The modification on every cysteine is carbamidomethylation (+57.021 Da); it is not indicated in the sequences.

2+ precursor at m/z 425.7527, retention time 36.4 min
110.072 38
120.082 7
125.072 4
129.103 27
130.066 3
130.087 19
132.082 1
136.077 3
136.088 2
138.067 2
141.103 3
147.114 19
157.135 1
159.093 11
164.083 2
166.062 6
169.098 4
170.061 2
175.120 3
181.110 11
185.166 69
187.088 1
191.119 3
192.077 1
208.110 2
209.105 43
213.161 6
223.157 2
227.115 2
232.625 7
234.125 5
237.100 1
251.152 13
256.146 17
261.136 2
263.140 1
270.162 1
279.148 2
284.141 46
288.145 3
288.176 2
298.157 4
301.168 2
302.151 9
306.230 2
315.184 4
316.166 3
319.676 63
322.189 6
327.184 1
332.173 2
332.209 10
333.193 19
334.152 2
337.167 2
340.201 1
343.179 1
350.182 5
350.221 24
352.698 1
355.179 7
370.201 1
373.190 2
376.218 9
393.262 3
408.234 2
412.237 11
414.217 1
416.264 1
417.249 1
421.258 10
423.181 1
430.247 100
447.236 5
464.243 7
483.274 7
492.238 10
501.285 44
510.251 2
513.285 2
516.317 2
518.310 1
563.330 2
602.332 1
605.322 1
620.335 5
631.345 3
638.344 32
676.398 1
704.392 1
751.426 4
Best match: VIHAPWK
Confidence in the match: 99%
Calculated mass: 849.4861 Da
Mass error: +5.6 ppm
Bond coverage: 6 of 6
Source protein: Probable inactive ribonuclease-like protein 13 (RNASE13, Q5GAN3)
Organism: Homo sapiens
Residues whose order the peaks leave open: none
Explained peaks: y1 at 147.114; y2 at 333.193; y3 at 430.247; y4 at 501.285; y5 at 638.344; y5++ at 319.676; y6 at 751.426; y6++ at 376.218; b2 at 213.161; b3 at 350.221; b4 at 421.258; b5 at 518.310; b6 at 704.392; b6++ at 352.698; y1-H2O at 129.103; y1-NH3 at 130.087; y2-H2O at 315.184; y2-NH3 at 316.166; y3-H2O at 412.237; y4-H2O at 483.274; b3-H2O at 332.209; a2 at 185.166; a4 at 393.262; a6 at 676.398; int AP-CO at 141.103; int AP at 169.098; int HA-CO at 181.110; int HA at 209.105; int IH-CO at 223.157; int IH at 251.152; int PW-CO at 256.146; int PW at 284.141; int IHA at 322.189; int APW at 355.179; int HAPW at 492.238; imm(H) at 110.072; imm(W) at 159.093

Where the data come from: Taxon: Homo sapiens. Ion dissociation was performed by HCD.